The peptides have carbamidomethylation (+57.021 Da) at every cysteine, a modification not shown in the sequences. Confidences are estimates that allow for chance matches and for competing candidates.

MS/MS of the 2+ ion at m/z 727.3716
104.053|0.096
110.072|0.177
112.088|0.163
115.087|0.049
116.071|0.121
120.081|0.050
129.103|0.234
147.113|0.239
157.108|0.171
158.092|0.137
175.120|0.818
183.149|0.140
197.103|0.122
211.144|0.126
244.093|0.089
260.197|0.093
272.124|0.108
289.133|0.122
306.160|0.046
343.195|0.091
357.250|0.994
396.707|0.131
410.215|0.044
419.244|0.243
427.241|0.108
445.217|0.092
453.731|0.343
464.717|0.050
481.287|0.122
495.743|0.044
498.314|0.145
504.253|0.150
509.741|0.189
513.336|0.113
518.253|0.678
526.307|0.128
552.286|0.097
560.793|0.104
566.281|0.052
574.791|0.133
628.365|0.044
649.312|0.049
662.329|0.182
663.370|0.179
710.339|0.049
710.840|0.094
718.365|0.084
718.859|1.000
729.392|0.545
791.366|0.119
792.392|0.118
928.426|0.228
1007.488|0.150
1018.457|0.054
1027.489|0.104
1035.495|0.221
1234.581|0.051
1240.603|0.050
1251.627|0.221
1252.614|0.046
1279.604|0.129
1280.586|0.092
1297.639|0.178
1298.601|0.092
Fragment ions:
718.859	p-NH3 2+
175.120	y1
518.253	b9 2+
453.731	b8 2+
419.244	y3
928.426	y7
1035.495	b9
1251.627	a11
509.741	b9-NH3 2+
662.329	y5
663.370	b6
1297.639	y11
110.072	immonium H
157.108	y1-H2O
112.088	immonium R-NH3
498.314	a5
158.092	y1-NH3
574.791	b10 2+
396.707	b7 2+
1279.604	b11
526.307	b5
289.133	y2-NH3
197.103	b2-NH3
791.366	y6
427.241	b4
1027.489	y8
104.053	immonium M
1280.586	y11-NH3
445.217	b8-NH3 2+
244.093	internal EN
718.365	p-H2O 2+
1018.457	b9-NH3
566.281	b10-NH3 2+
1240.603	y10
464.717	y7 2+
649.312	y11 2+
306.160	y2
410.215	b4-NH3
Putative peptide: RGVNVHENEIMR, probability 0.99
PTMs: none
Chemical formula: C59H100N22O19S
Calculated mass: 1452.7256 Da
Precursor error: +2.1 ppm
Explained intensity: 64%
Cleavages seen: 10 of 11
Taxon: Neurospora crassa
Observed mass: 1452.729 Da
Order not shown by the fragments: V3-N4

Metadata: Origin (species): Neurospora crassa. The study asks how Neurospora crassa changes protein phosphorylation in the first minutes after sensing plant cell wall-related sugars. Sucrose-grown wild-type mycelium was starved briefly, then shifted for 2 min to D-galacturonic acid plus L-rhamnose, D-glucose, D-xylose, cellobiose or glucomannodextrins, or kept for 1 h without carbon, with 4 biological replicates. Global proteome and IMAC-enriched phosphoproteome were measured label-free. The proteins underwent trypsin digestion. Note that the instrument was Q Exactive.